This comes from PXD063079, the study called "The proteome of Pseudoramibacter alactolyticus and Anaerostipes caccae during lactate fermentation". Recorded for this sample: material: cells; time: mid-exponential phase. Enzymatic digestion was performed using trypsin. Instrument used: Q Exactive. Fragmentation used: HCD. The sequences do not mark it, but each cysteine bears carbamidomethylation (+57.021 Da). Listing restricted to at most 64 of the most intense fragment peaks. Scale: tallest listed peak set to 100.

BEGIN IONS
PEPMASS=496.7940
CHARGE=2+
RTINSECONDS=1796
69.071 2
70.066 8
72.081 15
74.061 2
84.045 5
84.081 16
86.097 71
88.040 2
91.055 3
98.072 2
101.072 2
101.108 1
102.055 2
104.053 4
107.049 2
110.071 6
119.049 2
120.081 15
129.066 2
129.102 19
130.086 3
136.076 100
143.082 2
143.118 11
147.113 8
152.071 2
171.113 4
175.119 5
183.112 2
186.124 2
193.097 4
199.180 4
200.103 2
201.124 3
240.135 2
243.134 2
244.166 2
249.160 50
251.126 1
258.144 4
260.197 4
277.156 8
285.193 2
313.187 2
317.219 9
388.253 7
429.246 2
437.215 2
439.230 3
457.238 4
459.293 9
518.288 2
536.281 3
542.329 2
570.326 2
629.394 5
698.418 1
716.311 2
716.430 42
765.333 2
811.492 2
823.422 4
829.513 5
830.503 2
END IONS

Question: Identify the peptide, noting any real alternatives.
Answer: YLSGIAAGLK
Reliability: almost certain

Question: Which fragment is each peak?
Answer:
- 84.081: immonium K-NH3
- 86.097: immonium L/I
- 101.072: internal-AG-CO
- 101.108: immonium K
- 129.066: internal-AG
- 129.102: y1-H2O
- 130.086: y1-NH3
- 136.076: immonium Y
- 143.082: internal-AA
- 143.118: internal-GI-CO
- 147.113: y1
- 171.113: internal-GI
- 183.112: internal-LS-H2O
- 200.103: internal-AAG
- 201.124: internal-LS
- 240.135: internal-LSG-H2O
- 249.160: a2
- 258.144: internal-LSG
- 260.197: y2
- 277.156: b2
- 313.187: internal-GIAA
- 317.219: y3
- 388.253: y4
- 459.293: y5
- 629.394: y7
- 698.418: y8-H2O
- 716.430: y8
- 829.513: y9

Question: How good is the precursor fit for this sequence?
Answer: We calculate m/z 496.7924, so the error is +3.2 ppm.

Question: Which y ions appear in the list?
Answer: y1, y2, y3, y4, y5, y7, y8 and y9.